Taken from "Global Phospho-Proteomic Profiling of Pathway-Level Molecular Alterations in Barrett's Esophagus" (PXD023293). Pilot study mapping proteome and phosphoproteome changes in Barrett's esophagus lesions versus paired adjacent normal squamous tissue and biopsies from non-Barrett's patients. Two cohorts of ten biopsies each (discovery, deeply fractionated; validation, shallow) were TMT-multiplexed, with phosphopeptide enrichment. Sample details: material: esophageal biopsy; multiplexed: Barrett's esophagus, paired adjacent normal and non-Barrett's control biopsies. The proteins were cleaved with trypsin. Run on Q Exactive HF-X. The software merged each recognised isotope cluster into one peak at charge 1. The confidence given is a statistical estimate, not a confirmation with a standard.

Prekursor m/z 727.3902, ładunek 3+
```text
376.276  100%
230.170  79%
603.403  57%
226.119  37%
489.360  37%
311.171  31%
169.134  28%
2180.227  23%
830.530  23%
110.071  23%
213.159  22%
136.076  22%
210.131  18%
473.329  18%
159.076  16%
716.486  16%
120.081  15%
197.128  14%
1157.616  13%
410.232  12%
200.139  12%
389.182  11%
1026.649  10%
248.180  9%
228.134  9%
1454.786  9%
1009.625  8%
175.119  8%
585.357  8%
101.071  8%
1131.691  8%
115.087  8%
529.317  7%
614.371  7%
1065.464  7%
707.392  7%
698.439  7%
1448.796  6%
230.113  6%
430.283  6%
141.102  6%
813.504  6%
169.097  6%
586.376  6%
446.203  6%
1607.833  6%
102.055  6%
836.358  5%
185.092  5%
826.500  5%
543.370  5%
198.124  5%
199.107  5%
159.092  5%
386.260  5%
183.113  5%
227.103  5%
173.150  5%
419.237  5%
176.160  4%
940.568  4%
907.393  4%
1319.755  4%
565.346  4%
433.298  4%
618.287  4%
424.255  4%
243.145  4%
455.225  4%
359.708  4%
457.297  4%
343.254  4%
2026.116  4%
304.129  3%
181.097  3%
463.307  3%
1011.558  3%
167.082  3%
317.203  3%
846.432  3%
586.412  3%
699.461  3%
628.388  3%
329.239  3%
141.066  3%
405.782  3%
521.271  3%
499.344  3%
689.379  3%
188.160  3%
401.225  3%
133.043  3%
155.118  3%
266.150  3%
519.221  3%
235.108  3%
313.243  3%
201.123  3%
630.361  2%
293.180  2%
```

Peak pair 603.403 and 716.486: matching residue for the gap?
The spacing of 113.083 matches leucine or isoleucine (L/I), whose residue mass is 113.084.

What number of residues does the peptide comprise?
19 amino acid residues.

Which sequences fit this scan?
TGAPQYGSYGTAPVNLNIK(+229.16)
Estimated confidence: 99%
Alternative assignments: nothing close

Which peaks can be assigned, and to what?
376.28: y1
489.36: y2
603.40: y3
716.49: y4
830.53: y5
1026.65: y7
628.39: y10(2+)
159.08: b2
230.11: b3
455.23: b5
618.29: b6
586.38: y3-NH3
699.46: y4-NH3
813.50: y5-NH3
1009.63: y7-NH3
141.07: b2-H2O
907.39: b9-H2O
1065.46: b11-H2O
226.12: internal-GAP
311.17: internal-PVN
389.18: internal-PQY
424.26: internal-PVNL
446.20: internal-PQYG
101.07: imm Q
136.08: imm Y
230.17: whole tag

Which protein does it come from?
Pre-mRNA 3'-end-processing factor FIP1 (FIP1L1, Q6UN15), residues 105 to 123.

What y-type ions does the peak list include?
y1, y2, y3, y4, y5, y7 and y10.

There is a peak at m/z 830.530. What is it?
The signal at m/z 830.530 corresponds to y5, namely the last 5 residues (NLNIK), charge 1+.

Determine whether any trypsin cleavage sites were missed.
No site was missed.